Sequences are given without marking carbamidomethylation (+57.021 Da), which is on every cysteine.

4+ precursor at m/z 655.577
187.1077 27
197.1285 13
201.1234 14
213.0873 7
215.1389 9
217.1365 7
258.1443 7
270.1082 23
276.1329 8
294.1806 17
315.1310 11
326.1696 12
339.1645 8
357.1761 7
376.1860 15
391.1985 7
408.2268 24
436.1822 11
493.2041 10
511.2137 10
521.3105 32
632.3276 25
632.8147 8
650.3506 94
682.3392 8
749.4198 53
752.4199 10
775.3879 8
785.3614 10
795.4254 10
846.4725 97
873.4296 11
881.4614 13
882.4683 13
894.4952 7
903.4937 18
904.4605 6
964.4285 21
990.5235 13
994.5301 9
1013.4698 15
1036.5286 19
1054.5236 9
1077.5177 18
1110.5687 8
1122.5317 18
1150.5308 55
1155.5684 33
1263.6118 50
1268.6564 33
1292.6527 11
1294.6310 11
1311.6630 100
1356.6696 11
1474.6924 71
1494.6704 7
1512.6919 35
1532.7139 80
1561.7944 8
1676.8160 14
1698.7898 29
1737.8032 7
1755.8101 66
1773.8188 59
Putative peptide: SVLSYHYYHLPDGPSGPVELNFK
Assignment confidence: 99%
Share of listed intensity explained: 58%
Backbone bonds with an ion: 13 of 22
Order not shown by the fragments: S1-V2, L3-Y8, P11-G13, F22-K23
Labelled peaks:
m/z 846.4725: y7
m/z 650.3506: y5
m/z 1532.7139: b13
m/z 1755.8101: b16-H2O
m/z 1773.8188: b16
m/z 1150.5308: b9
m/z 749.4198: y6
m/z 1263.6118: b10
m/z 521.3105: y4
m/z 1698.7898: b15-H2O
m/z 187.1077: b2
m/z 408.2268: y3
m/z 270.1082: internal PDG
m/z 1122.5317: a9
m/z 903.4937: y8
m/z 294.1806: y2
m/z 1013.4698: b8
m/z 201.1234: internal LS
m/z 990.5235: y9
m/z 197.1285: internal PV
m/z 326.1696: internal LPD
m/z 1356.6696: y13
m/z 511.2137: internal PDGPSG
m/z 339.1645: internal PSGP
m/z 391.1985: y3-NH3
m/z 357.1761: internal ELN
m/z 213.0873: internal PD

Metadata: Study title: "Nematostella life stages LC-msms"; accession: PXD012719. The sample material stems from Nematostella vectensis. Digestion: trypsin. Instrument of acquisition: Q Exactive. Charge deconvolution was applied to those fragments whose charge was readable.